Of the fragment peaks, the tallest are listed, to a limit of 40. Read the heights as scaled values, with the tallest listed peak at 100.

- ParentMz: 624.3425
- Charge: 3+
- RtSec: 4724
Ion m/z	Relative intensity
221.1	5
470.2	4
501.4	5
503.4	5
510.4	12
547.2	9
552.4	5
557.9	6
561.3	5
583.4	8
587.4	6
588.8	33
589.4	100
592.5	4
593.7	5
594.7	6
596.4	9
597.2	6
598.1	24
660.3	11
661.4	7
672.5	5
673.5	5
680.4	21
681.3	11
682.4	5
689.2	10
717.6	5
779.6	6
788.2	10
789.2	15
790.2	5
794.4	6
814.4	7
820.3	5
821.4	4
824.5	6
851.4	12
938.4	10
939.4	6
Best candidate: LK(+8)TSPVEGLSGNPADLEK(+8) (fairly high, 90%)
Molecular formula: C68[13C]12H135N17[15N]4O29
Calculated monoisotopic mass: 1870.0019 Da
Matched intensity: 23%
Cleavages seen: 6 of 17
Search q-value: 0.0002
From protein: Plasma membrane calcium-transporting ATPase 4 (ATP2B4, P23634)
Species: Homo sapiens
Measured neutral mass: 1870.006 Da
Residues whose order the peaks leave open: L1-S4, P5-G8, G11-N12, A14-K18
Peak assignments: 583.4 is y5, 680.4 is y6, 851.4 is y8, 938.4 is y9, 717.6 is y14^2, 820.3 is b8, 596.4 is b12^2, 660.3 is y13-17^2 or y13-18^2, 681.3 is y6 isotope, 939.4 is y9 isotope

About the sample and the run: The sample was prepared from Homo sapiens. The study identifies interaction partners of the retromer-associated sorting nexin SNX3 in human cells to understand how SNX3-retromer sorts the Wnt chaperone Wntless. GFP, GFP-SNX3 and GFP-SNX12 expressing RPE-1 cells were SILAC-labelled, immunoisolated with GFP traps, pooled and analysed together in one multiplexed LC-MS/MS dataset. The digest was prepared with trypsin. The instrument in this experiment was LTQ Orbitrap Velos; ions were fragmented by CID. Fragment masses are of low resolution, good to about 0.5 m/z.